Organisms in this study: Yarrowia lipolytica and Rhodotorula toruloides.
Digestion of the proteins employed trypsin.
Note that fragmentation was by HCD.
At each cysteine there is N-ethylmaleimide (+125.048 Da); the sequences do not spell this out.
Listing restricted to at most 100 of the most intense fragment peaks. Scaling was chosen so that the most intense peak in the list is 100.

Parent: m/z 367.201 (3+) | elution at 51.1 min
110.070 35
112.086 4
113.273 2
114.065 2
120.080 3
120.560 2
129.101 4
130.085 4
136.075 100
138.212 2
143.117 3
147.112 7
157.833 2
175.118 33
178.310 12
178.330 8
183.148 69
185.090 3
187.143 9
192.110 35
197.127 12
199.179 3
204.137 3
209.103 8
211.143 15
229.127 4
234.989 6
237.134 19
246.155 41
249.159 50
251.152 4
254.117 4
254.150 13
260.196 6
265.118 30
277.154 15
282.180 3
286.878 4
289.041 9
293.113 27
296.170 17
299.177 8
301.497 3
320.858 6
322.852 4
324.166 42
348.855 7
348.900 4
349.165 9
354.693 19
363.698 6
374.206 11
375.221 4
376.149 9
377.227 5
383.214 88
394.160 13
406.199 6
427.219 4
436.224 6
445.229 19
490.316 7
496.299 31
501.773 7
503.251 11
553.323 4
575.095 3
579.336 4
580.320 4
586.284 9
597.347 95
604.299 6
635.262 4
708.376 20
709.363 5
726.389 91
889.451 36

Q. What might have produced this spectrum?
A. PLYETIHAR (0.99)

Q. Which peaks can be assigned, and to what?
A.
* 110.070 = H immonium
* 112.086 = R-NH3 immonium
* 136.075 = Y immonium
* 175.118 = y1
* 183.148 = a2
* 192.110 = y3(2+)
* 209.103 = int. HA
* 211.143 = b2
* 229.127 = y2-NH3
* 246.155 = y2
* 249.159 = int. LY-CO
* 251.152 = int. IH
* 265.118 = int. YE-CO
* 277.154 = int. LY
* 293.113 = int. YE
* 299.177 = y5(2+)
* 354.693 = y6-H2O(2+)
* 363.698 = y6(2+)
* 374.206 = b3
* 376.149 = int. YET-H2O
* 383.214 = y3
* 394.160 = int. YET
* 406.199 = int. LYE
* 436.224 = y7-H2O(2+)
* 445.229 = y7(2+)
* 496.299 = y4
* 501.773 = y8(2+)
* 503.251 = b4
* 579.336 = y5-H2O
* 580.320 = y5-NH3
* 586.284 = b5-H2O
* 597.347 = y5
* 604.299 = b5
* 708.376 = y6-H2O
* 709.363 = y6-NH3
* 726.389 = y6
* 889.451 = y7

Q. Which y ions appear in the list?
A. y1, y2, y3, y4, y5, y6, y7 and y8.

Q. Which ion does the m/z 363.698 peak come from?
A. The ion observed at m/z 363.698 is y6(2+). It represents the last 6 residues (ETIHAR), charge 2+.

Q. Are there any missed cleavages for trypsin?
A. None were missed.

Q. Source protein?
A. ATP-dependent DNA helicase II subunit 1 (RHTO0S_06e00408g, A0A061B2Q0, Rhodotorula toruloides), residues 566 to 574; it is shared, with other genes numbering 4.